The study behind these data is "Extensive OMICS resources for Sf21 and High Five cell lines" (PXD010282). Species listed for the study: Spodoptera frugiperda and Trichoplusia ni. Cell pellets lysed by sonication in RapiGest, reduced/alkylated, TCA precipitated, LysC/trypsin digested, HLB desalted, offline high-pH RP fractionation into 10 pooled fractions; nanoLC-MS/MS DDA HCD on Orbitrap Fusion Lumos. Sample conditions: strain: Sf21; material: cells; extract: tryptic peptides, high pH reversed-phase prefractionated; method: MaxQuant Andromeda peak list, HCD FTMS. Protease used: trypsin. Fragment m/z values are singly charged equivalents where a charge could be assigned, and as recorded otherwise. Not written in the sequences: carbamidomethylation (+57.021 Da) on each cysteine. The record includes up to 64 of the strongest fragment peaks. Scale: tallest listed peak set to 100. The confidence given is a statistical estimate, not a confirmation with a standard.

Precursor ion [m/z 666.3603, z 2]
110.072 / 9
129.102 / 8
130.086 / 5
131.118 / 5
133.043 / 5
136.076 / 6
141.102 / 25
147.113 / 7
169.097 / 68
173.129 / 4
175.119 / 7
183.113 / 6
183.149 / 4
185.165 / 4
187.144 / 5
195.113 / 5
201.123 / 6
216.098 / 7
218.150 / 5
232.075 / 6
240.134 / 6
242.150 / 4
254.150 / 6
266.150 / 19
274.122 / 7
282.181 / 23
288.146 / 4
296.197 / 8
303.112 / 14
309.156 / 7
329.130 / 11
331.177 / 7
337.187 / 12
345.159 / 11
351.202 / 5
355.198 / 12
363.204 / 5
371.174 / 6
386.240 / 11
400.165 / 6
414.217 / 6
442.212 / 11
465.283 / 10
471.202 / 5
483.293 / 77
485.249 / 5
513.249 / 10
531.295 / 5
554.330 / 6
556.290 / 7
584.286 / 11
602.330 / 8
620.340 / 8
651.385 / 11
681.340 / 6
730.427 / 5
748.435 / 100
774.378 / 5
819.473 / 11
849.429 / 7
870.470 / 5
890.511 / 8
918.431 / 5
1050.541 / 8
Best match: PALCAAPPAPPAAK
Est. probability: 99%
PTMs: only the fixed ones | Molecular formula: C60H98N16O16S | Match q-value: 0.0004 | Observed mass: 1330.706 Da | Order not fixed by the main ion series: P1-A2, P11-A12
What each peak is: 129.102 = y1-H2O, 130.086 = y1-NH3, 133.043 = immonium C(cam), 141.102 = a2, 147.113 = y1, 169.097 = b2, 195.113 = int. PP, 201.123 = y2-NH3, 218.150 = y2, 232.075 = int. CA, 240.134 = int. AAP, 266.150 = int. APP, 274.122 = int. LC, 282.181 = b3, 303.112 = int. CAA, 337.187 = int. AAPP, 345.159 = int. ALC, 363.204 = int. PPAP, 386.240 = y4, 400.165 = int. CAAP, 414.217 = a4, 442.212 = b4, 483.293 = y5, 513.249 = b5, 531.295 = int. PPAPPA, 554.330 = y6, 556.290 = a6, 584.286 = b6, 651.385 = y7, 681.340 = b7, 748.435 = y8, 819.473 = y9, 849.429 = b9, 890.511 = y10, 1050.541 = y11